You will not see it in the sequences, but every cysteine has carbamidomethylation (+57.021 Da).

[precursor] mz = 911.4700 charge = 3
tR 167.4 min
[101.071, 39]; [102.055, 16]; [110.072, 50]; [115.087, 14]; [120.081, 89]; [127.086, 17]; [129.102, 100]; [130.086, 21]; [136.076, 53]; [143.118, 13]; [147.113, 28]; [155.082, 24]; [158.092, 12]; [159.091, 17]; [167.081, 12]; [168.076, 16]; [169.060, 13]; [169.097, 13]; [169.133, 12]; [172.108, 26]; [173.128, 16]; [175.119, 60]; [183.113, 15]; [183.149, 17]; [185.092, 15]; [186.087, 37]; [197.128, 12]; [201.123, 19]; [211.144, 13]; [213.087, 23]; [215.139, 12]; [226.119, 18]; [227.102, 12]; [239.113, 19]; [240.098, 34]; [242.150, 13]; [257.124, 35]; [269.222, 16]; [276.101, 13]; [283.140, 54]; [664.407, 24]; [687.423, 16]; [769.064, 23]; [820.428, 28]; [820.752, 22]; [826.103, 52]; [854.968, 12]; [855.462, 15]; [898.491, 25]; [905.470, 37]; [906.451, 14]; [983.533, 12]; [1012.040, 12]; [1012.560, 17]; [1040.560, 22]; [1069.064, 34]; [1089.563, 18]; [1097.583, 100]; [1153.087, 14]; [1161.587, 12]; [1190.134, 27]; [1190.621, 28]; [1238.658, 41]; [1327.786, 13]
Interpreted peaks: 175.119 (y1) | 687.423 (y6) | 1327.786 (y12) | 664.407 (y12(2+)) | 854.968 (y15(2+)) | 898.491 (y16(2+)) | 983.533 (y18(2+)) | 1012.040 (y19(2+)) | 1040.560 (y20(2+)) | 1069.064 (y21(2+)) | 1097.583 (y22(2+)) | 1190.134 (y24(2+)) | 1238.658 (y25(2+)) | 826.103 (y25(3+)) | 186.087 (b2) | 257.124 (b3) | 1153.087 (y23-NH3(2+)) | 168.076 (b2-H2O) | 169.060 (b2-NH3) | 239.113 (b3-H2O) | 240.098 (b3-NH3) | 101.071 (a1) | 158.092 (a2) | 905.470 (p-H2O(3+)) | 127.086 (PG-CO internal) | 155.082 (PG internal) | 169.097 (AP internal) | 173.128 (LS-CO internal) | 183.113 (LS-H2O internal) | 197.128 (TL-H2O internal) | 201.123 (LS internal) | 215.139 (TL internal) | 226.119 (GAP internal) | 283.140 (PGQ internal) | 102.055 (imm. E) | 110.072 (imm. H) | 855.462 (y15(2+) M+1)
Candidates, best first:
1) QGAPGQGGGGGLSHEDTLALLEGLVSRR: 90%
Mods: none
Molecular formula: C114H190N38O40
Error: -4.4 ppm
Explained intensity: 60%
Backbone bonds with an ion: 13 of 27
Neutral mass: 2731.388 Da

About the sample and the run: The sample analysed here came from Homo sapiens. Enzyme used for proteolysis: trypsin. MS/MS fragmentation: HCD.